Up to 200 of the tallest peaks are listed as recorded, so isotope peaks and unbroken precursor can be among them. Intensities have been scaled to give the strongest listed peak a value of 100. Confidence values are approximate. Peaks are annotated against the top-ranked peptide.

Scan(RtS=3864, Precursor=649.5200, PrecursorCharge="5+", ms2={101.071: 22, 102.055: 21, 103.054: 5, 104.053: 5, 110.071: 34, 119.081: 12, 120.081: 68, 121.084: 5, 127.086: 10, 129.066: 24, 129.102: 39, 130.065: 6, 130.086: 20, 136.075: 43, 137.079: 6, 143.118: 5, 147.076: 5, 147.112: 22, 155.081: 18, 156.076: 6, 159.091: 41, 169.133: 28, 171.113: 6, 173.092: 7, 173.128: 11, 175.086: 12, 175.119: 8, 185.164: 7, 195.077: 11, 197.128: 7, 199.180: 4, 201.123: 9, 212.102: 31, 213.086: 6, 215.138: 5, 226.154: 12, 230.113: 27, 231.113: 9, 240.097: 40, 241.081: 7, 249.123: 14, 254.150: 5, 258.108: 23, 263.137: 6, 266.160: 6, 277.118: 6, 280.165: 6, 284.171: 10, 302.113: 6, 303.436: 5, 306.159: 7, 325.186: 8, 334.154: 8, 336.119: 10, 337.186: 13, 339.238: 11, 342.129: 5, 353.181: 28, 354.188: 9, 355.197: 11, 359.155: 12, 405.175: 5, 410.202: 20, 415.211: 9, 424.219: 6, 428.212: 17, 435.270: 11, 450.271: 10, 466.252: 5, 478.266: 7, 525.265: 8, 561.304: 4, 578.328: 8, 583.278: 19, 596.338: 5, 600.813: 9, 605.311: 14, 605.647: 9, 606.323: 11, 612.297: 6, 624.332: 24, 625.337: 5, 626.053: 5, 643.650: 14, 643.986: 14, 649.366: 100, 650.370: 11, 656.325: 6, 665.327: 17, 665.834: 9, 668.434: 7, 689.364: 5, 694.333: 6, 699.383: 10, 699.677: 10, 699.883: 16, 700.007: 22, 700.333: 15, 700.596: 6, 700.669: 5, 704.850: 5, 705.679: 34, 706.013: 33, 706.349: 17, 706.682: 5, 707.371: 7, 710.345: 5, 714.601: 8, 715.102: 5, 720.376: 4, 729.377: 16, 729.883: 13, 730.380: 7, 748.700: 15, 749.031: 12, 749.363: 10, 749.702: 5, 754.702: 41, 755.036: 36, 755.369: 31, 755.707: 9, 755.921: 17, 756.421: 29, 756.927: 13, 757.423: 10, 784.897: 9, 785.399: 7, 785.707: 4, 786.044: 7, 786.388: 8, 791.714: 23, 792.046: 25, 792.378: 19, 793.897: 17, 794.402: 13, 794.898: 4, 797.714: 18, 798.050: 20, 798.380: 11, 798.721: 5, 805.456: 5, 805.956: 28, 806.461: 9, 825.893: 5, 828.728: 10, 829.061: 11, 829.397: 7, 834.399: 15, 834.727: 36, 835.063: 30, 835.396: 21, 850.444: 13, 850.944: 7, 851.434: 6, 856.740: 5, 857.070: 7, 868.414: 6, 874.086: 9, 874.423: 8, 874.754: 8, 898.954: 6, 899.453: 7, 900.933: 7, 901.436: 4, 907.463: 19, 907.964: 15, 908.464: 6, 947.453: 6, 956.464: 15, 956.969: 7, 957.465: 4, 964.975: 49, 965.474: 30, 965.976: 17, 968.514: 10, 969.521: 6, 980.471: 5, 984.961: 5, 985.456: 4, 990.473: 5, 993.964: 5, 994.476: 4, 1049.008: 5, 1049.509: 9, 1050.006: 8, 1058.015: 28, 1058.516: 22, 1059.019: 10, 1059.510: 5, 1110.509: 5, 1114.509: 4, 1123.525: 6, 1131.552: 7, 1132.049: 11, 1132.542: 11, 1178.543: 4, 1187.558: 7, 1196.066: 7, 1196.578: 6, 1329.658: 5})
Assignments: y1 +K = 147.112 | y2 +H = 284.171 | y3 +M = 415.211 | y10^2+ = 600.813 | y11 +E = 1329.658 | y11^2+ = 665.327 | y12^2+ +K = 729.377 | y13^2+ +E = 793.897 | y14^2+ +L = 850.444 | y15^2+ +N = 907.463 | y15^3+ = 605.311 | y16^2+ +D = 964.975 | y16^3+ = 643.650 | y17^2+ +W = 1058.015 | y17^3+ = 705.679 | y18^2+ +F = 1131.552 | y18^3+ = 754.702 | y19^2+ +E = 1196.066 | y19^3+ = 797.714 | y21^3+ +TQ = 874.086 | b2 +EQ = 258.108 | b4 +LG = 428.212 | b5 +P = 525.265 | b6 +V = 624.332 | y1-H2O = 129.102 | y1-NH3 = 130.086 | y2-H2O = 266.160 | y11-H2O^2+ = 656.325 | y12-H2O^2+ = 720.376 | y13-H2O^2+ = 784.897 | y15-NH3^2+ = 898.954 | y16-NH3^2+ = 956.464 | y17-H2O^2+ = 1049.008 | y17-NH3^2+ = 1049.509 | y19-NH3^2+ = 1187.558 | b2-H2O = 240.097 | b2-NH3 = 241.081 | b3-H2O = 353.181 | b4-H2O = 410.202 | b6-H2O = 606.323 | b7-H2O = 707.371 | a1 = 102.055 | a2 = 230.113 | a6 = 596.338 | internal GP-CO = 127.086 | internal LG-CO = 143.118 | internal GP = 155.081 | internal PV-CO = 169.133 | internal LG = 171.113 | internal TA = 173.092 | internal VT-CO = 173.128 | internal PV = 197.128 | internal VT = 201.123 | internal EF-CO = 249.123 | internal GPV = 254.150 | internal EF = 277.118 | internal WD = 302.113 | internal FW-CO = 306.159 | internal FW = 334.154 | internal GPVT = 355.197 | internal TQE = 359.155 | internal QEF = 405.175 | immonium Q = 101.071 | immonium M = 104.053 | immonium H = 110.071 | immonium F = 120.081 | immonium W = 159.091 | immonium F M+1 = 121.084 | b3-H2O M+1 = 354.188 | y15^3+ M+1 = 605.647 | b6 M+1 = 625.337 | y16^3+ M+1 = 643.986 | y11^2+ M+1 = 665.834 | y17^3+ M+1 = 706.013 | y17^3+ M+2 = 706.349 | y17^3+ M+3 = 706.682 | y12^2+ M+1 = 729.883 | y12^2+ M+2 = 730.380 | y18^3+ M+1 = 755.036 | y18^3+ M+2 = 755.369 | y18^3+ M+3 = 755.707 | y13-H2O^2+ M+1 = 785.399 | y13^2+ M+1 = 794.402 | y13^2+ M+2 = 794.898 | y19^3+ M+1 = 798.050 | y19^3+ M+2 = 798.380 | y19^3+ M+3 = 798.721 | y14^2+ M+1 = 850.944 | y21^3+ M+1 = 874.423 | y21^3+ M+2 = 874.754 | y15-NH3^2+ M+1 = 899.453 | y15^2+ M+1 = 907.964 | y15^2+ M+2 = 908.464 | y16-NH3^2+ M+1 = 956.969 | y16-NH3^2+ M+2 = 957.465 | y16^2+ M+1 = 965.474 | y16^2+ M+2 = 965.976 | y17-NH3^2+ M+1 = 1050.006 | y17^2+ M+1 = 1058.516 | y17^2+ M+2 = 1059.019 | y18^2+ M+1 = 1132.049 | y18^2+ M+2 = 1132.542 | y19^2+ M+1 = 1196.578
Match: EQLGPVTQEFWDNLEKETASLRQEMHK (near certain, 99%)
Chemical formula: C141H219N39O47S
Mass error: -0.9 ppm
From protein: Apolipoprotein A-I (APOA1, P15497)
Residues: 85-111
Measured neutral mass: 3242.564 Da

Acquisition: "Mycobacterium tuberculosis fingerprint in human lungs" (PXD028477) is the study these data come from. The study's record names Homo sapiens and Mycobacterium tuberculosis H37Rv. Experimental condition: material: exhaled breath condensate; extract: total protein, trypsin digest. The digestion used trypsin. The mass spectrometer used for acquisition was Q Exactive HF-X.